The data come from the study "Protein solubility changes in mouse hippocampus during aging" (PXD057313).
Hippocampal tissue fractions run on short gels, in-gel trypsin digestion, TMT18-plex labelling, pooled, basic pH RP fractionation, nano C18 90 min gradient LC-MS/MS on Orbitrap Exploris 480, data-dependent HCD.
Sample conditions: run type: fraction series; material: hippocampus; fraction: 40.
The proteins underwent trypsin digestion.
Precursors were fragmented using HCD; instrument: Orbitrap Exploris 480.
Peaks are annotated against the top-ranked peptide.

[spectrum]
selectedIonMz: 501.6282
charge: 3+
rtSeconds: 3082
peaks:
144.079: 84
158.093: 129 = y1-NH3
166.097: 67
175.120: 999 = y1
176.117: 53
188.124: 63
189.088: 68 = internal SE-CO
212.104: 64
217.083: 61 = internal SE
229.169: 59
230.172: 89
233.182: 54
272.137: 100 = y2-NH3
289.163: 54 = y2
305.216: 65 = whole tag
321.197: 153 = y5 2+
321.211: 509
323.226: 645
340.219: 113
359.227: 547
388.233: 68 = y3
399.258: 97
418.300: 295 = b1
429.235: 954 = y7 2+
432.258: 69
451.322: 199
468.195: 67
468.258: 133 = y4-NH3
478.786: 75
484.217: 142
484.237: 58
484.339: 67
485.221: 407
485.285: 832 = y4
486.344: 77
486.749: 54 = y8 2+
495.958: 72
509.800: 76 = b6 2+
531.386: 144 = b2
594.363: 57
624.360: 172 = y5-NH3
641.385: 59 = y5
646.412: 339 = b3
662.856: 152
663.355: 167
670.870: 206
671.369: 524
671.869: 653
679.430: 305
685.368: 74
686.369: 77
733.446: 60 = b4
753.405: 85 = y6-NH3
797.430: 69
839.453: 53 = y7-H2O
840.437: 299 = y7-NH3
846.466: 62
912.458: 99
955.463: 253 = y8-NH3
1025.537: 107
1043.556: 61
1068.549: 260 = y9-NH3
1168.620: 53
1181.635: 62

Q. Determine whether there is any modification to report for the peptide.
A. Yes. Mods: a TMTpro tag on the N-terminus.

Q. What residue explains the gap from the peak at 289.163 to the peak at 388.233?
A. The distance between the peaks is 99.070, which fits the residue mass of valine (V), 99.068.

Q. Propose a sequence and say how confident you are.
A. [TMTpro]-LLDSERPVNR (confidence 99%)

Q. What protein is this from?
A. Extracellular sulfatase Sulf-2 (Sulf2, Q8CFG0), residues 389 to 398.